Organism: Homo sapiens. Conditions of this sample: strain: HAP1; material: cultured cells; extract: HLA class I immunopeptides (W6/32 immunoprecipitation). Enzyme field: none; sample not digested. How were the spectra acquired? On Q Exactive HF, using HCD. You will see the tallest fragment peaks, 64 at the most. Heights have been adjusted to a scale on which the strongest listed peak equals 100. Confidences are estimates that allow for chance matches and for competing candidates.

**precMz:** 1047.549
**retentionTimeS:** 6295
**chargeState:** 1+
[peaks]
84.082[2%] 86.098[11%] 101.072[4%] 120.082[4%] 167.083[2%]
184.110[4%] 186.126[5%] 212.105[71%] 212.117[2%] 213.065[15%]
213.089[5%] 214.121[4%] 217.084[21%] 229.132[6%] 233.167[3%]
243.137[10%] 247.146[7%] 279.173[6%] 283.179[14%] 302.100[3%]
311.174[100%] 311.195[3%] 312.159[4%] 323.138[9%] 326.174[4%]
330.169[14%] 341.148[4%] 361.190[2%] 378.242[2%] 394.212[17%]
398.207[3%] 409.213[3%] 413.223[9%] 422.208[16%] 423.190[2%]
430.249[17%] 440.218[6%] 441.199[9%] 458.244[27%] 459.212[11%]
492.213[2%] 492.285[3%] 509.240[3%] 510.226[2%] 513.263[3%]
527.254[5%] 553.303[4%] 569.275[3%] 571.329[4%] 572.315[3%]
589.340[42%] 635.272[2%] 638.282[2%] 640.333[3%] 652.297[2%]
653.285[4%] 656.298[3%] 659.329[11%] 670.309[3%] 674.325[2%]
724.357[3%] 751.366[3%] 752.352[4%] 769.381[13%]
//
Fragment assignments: 279.173 (y2); 378.242 (y3); 492.285 (y4); 589.340 (y5); 217.084 (b2); 330.169 (b3); 459.212 (b4); 670.309 (b6); 769.381 (b7); 572.315 (y5-NH3); 441.199 (b4-H2O); 652.297 (b6-H2O); 653.285 (b6-NH3); 751.366 (b7-H2O); 752.352 (b7-NH3); 311.174 (int PNV); 323.138 (int EPN-H2O); 341.148 (int EPN); 361.190 (int NVF); 440.218 (int EPNV); 458.244 (int PNVF); 86.098 (L/I immonium); 120.082 (F immonium)
Peptide matches:
#1 SEIEPNVFL (99%)
Molecular formula: C48H74N10O16
Explained intensity: 51%
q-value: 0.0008
Protein: Golgi-specific brefeldin A-resistance guanine nucleotide exchange factor 1 (GBF1, Q92538)
Organism: Homo sapiens
Neutral mass: 1046.542 Da
Residues the ladder does not order: S1-E2, F8-L9